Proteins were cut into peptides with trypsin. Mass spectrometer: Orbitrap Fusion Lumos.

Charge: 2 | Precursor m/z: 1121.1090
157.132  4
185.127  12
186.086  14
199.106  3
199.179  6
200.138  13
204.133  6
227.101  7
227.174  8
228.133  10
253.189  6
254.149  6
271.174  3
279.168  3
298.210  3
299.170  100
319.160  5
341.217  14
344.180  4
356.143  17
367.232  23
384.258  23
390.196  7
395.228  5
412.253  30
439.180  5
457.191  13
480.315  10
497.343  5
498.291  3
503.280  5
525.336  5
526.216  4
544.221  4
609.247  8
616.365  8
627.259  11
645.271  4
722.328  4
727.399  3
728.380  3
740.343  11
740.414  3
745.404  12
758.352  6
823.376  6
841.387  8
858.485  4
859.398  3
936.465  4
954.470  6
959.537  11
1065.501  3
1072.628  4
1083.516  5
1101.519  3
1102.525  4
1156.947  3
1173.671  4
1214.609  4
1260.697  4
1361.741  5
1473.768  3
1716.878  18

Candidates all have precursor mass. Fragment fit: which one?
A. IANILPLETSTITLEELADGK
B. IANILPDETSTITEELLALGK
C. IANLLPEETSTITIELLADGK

(C)
Totals of matched b and y ions: 9 for A, 6 for B and 17 for C.

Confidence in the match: 99%
Labelled peaks: y2 204.133 | y3 319.160 | y4 390.196 | y5 503.280 | y6 616.365 | y7 745.404 | y8 858.485 | y9 959.537 | y10 1072.628 | y11 1173.671 | y12 1260.697 | y13 1361.741 | y16 1716.878 | b2 185.127 | b3 299.170 | b4 412.253 | b5 525.336 | y7-H2O 727.399 | y7-NH3 728.380 | y14-NH3 1473.768 | b4-NH3 395.228 | a2 157.132 | a3 271.174 | a4 384.258 | a5 497.343 | int AN 186.086 | int PE-CO 199.106 | int LL-CO 199.179 | int NL-CO 200.138 | int PE 227.101 | int LL 227.174 | int NL 228.133 | int LLA 298.210 | int NLL 341.217 | int TIE 344.180 | int PEE 356.143 | int PEET 457.191 | int PEETS 544.221 | int PEETST 645.271